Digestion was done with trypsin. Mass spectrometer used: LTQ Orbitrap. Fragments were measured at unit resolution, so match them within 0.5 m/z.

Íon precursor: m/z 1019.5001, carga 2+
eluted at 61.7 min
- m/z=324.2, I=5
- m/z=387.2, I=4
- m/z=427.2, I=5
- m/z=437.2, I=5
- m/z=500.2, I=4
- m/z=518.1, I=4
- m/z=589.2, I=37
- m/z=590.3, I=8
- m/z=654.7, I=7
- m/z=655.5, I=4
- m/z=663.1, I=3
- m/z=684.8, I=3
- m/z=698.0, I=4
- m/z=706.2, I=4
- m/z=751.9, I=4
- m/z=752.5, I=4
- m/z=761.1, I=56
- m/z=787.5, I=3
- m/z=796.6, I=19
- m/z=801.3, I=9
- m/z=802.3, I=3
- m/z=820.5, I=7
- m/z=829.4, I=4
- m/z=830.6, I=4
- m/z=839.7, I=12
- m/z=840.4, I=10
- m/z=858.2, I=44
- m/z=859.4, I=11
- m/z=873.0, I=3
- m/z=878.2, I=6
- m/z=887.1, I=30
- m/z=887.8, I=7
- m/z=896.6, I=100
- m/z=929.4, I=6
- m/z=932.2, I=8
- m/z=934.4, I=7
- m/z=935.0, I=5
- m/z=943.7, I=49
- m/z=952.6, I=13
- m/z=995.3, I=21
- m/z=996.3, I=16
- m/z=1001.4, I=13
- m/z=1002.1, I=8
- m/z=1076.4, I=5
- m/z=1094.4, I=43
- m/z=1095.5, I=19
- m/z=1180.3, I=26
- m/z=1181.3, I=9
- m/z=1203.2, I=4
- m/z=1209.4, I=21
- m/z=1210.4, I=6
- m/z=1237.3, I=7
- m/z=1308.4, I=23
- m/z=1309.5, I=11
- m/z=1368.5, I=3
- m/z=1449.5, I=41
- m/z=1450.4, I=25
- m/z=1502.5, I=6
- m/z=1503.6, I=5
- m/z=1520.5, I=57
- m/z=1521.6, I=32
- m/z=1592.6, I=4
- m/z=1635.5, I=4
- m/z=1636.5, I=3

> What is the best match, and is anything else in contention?
1. MDISAPDVDVHGPDWHLK[+6.0201] (0.99)

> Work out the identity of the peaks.
b5+ 518.1, y4+ 589.2, y4+ 13C 590.3, y11++ 654.7, y13++ 761.1, y14++ 796.6, y6+ 801.3, y6+ 13C 802.3, y15++ 839.7, y7+ 858.2, y7+ 13C 859.4, y16++ 896.6, b17++ 943.7, y8+ 995.3, y8+ 13C 996.3, y9-H2O+ 1076.4, y9+ 1094.4, y9+ 13C 1095.5, b11+ 1180.3, b11+ 13C 1181.3, y10+ 1209.4, y10+ 13C 1210.4, b12+ 1237.3, y11+ 1308.4, y11+ 13C 1309.5, b14+ 1449.5, b14+ 13C 1450.4, y13-H2O+ 1502.5, y13+ 1520.5, y13+ 13C 1521.6, b15+ 1635.5, b15+ 13C 1636.5

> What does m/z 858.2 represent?
Ion y7+ is the peak at m/z 858.2: the last 7 residues (GPDWHLK), charge 1+.

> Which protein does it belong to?
AHNAK nucleoprotein (Ahnak, E9Q616), residues 3948 to 3965.

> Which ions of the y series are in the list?
y4, y6, y7, y8, y9, y10, y11, y13, y14, y15 and y16.

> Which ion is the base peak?
mz=896.6; ion=y16++; description=the last 16 residues (ISAPDVDVHGPDWHLK), charge 2+